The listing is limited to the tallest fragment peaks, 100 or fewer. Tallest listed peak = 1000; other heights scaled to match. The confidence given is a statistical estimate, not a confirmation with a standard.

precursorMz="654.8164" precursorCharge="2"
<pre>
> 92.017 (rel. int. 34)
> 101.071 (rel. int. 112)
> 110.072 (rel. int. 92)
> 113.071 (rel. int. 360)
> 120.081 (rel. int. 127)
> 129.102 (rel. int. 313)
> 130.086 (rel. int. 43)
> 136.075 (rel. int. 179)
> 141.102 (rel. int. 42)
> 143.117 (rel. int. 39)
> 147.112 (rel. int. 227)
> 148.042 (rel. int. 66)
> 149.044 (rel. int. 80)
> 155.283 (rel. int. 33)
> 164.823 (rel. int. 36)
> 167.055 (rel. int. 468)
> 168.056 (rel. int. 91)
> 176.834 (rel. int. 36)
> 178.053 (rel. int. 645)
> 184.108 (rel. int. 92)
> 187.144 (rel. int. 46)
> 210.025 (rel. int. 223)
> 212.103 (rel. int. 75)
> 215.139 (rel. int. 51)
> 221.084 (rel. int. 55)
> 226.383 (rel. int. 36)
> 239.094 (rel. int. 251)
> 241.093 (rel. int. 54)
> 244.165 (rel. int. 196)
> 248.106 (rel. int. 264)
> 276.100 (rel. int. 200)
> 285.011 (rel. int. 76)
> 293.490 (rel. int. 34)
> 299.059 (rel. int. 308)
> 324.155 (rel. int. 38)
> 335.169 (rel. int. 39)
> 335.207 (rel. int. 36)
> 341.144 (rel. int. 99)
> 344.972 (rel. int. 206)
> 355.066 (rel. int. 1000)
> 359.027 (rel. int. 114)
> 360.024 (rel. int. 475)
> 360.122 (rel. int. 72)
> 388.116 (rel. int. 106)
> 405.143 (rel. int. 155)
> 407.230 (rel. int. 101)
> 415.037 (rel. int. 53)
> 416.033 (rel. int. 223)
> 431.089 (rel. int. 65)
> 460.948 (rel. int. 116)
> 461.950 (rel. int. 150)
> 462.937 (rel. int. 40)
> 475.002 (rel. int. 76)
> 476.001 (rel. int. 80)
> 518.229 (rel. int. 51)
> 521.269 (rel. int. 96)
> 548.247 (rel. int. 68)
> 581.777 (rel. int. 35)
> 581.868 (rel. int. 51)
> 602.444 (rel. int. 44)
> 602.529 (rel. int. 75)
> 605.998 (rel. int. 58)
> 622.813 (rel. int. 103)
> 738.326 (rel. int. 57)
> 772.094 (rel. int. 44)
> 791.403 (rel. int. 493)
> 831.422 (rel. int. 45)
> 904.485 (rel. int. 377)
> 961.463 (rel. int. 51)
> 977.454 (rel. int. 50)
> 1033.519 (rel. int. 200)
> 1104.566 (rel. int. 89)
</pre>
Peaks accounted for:
147.11,y1+ +K
244.17,y2+ +P
407.23,y3+ +Y
521.27,y4+ +N
791.40,y7+ +GNV
904.49,y8+ +I
1033.52,y9+ +E
1104.57,y10+ +A
276.10,b2+ +(+57.02)-M(+15.99)A
405.14,b3+ +E
518.23,b4+ +I
129.10,y1-H2O+
130.09,y1-NH3+
212.10,b2-CH4SO+
341.14,b3-CH4SO+
248.11,a2+
622.81,p-CH4SO++
136.08,Y immonium
Peptide call: (+57.02)-M(+15.99)AEIGNVNYPK, probability 90%
Mods: carbamidomethylation on the N-terminus and oxidation on M1; Molecular formula: C56H89N15O19S; Precursor mass error: +0.2 ppm; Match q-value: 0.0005; Neutral mass: 1307.618 Da

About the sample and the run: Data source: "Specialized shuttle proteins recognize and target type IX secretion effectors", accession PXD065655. The sample was prepared from Flavobacterium johnsoniae. The sample: strain: CJ1827 (streptomycin-resistant derivative of ATCC 17061); material: cell lysate; medium: Casitone Yeast Extract (CYE); extract: anti-GFP co-immunoprecipitation after DSSO cross-linking. Proteins were subjected to digestion with trypsin. Measured on Q Exactive Plus. The software merged each recognised isotope cluster into one peak at charge 1.